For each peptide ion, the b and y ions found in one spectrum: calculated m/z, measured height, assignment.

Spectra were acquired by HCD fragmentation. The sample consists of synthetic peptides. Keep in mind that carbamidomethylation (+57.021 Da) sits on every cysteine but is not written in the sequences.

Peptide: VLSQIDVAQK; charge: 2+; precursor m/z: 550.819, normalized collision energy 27
147.113 6 y1
213.160 37 b2
275.171 3 y2
300.192 5 b3
346.208 8 y3
401.227 2 y7^2
428.250 3 b4
444.743 11 y8^2
445.277 5 y4
501.285 6 y9^2
541.334 1 b5
560.304 17 y5
656.361 2 b6
673.388 25 y6
801.446 11 y7
888.479 100 y8
1001.563 8 y9

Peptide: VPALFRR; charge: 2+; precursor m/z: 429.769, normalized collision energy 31
175.119 14 y1
197.128 3 b2
268.166 2 b3
296.190 1 y4^2
331.708 3 y5^2
380.235 100 y6^2
478.288 3 y3
591.373 3 y4
662.410 7 y5
684.419 2 b6
759.462 5 y6

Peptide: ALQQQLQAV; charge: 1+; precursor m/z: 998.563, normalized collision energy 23
185.128 1 b2
313.187 7 b3
317.182 3 y3
441.246 13 b4
558.325 14 y5
569.304 44 b5
682.388 80 b6
686.383 11 y6
810.447 73 b7
814.442 11 y7
881.484 100 b8

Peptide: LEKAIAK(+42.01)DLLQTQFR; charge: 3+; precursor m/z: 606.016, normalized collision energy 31
175.119 10 y1
243.134 12 b2
276.150 2 y4^2
322.187 8 y2
371.229 2 b3
398.750 2 b7^2
442.266 13 b4
450.246 14 y3
456.263 23 b8^2
512.805 2 b9^2
551.294 54 y4
555.350 14 b5
626.387 8 b6
679.352 100 y5
687.891 8 y11^2
792.436 57 y6
796.493 7 b7
905.520 13 y7
911.520 47 b8
1020.547 16 y8
1024.604 21 b9
1137.688 3 b10

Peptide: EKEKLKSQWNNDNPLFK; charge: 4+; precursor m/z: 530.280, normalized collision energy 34
147.113 33 y1
204.136 3 y3^2
252.663 54 y4^2
258.145 6 b2
294.181 64 y2
387.187 9 b3
407.265 23 y3
424.563 1 b10^3
462.577 1 b11^3
497.584 1 y12^3
504.318 100 y4
515.282 5 b4
538.934 2 b13^3
579.319 6 b9^2
618.361 19 y5
628.366 8 b5
636.341 10 b10^2
693.362 6 b11^2
733.388 14 y6
750.876 12 b12^2
756.461 3 b6
807.897 6 b13^2
847.431 8 y7
961.474 1 y8
971.552 2 b8
1157.631 1 b9

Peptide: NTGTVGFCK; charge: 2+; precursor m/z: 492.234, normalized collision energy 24
147.113 5 y1
216.098 45 b2
273.119 3 b3
307.143 9 y2
374.167 6 b4
435.213 8 y8^2
454.212 5 y3
473.235 1 b5
511.233 43 y4
610.302 26 y5
711.349 17 y6
768.371 100 y7
869.419 6 y8

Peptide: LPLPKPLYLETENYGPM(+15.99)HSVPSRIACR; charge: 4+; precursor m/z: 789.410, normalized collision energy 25
211.144 33 b2
324.228 20 b3
476.240 13 y12^3
495.247 27 y13^3
518.334 13 b9^2
549.601 13 y14^3
582.855 13 b10^2
587.615 20 y15^3
630.630 13 y16^3
633.379 7 b11^2
664.312 27 y17^3
697.900 13 b12^2
713.856 33 y12^2
742.366 100 y13^2
754.922 13 b13^2
823.898 47 y14^2
827.423 13 b22^3
836.453 13 b14^2
869.421 20 y22^3
880.920 47 y15^2
922.576 13 b8
944.470 20 y24^3
945.441 33 y16^2
982.165 7 y25^3
995.965 27 y17^2
1014.516 7 y26^3
1035.660 7 b9
1060.486 13 y18^2
1164.703 13 b10
1303.628 7 y22^2

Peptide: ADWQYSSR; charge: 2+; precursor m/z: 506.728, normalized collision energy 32
175.119 7 y1
187.071 10 b2
262.151 7 y2
349.183 31 y3
373.151 6 b3
413.696 6 y6^2
501.209 2 b4
512.246 100 y4
640.305 63 y5
826.384 24 y6
941.411 5 y7

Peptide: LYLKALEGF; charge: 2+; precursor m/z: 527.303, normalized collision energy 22
166.086 22 y1
223.108 27 y2
277.155 48 b2
352.150 5 y3
390.239 5 b3
416.252 1 b7^2
465.234 1 y4
470.761 3 y8^2
536.271 3 y5
589.371 2 b5
664.366 19 y6
702.455 9 b6
777.451 100 y7
831.497 23 b7
888.519 14 b8
940.514 18 y8

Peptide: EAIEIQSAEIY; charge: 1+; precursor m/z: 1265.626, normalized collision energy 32
182.081 4 y1
201.087 37 b2
295.165 7 y2
314.171 58 b3
443.214 100 b4
556.298 32 b5
582.277 5 y5
684.356 16 b6
771.388 14 b7
842.425 12 b8
971.468 13 b9

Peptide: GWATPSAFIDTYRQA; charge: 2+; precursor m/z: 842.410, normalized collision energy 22
218.114 3 y2
244.108 29 b2
315.145 31 b3
374.215 6 y3
416.193 63 b4
513.246 2 b5
537.278 3 y4
600.278 1 b6
634.817 66 y11^2
638.326 7 y5
671.315 6 b7
685.341 36 y12^2
720.859 8 y13^2
733.857 1 b13^2
753.353 13 y6
797.886 6 b14^2
813.899 1 y14^2
818.383 4 b8
866.437 11 y7
931.467 5 b9
1013.505 16 y8
1046.494 1 b10
1084.542 6 y9
1171.574 5 y10
1268.627 100 y11
1310.605 1 b12
1369.675 9 y12
1440.712 5 y13
1466.706 2 b13

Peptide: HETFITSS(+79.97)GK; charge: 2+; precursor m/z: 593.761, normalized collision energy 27
147.113 30 y1
204.134 14 y2
267.109 100 b2
365.182 4 b6^2
368.156 13 b3
371.133 3 y3
458.165 5 y4
515.225 15 b4
559.212 14 y5
628.309 30 b5
672.296 6 y6
729.357 28 b6
819.365 7 y7
920.412 41 y8
1049.455 14 y9

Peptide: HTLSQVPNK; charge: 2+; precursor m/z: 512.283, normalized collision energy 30
147.113 32 y1
239.114 49 b2
261.156 17 y2
358.208 100 y3
567.289 16 b5
666.357 44 b6
672.367 10 y6
785.452 37 y7
886.499 36 y8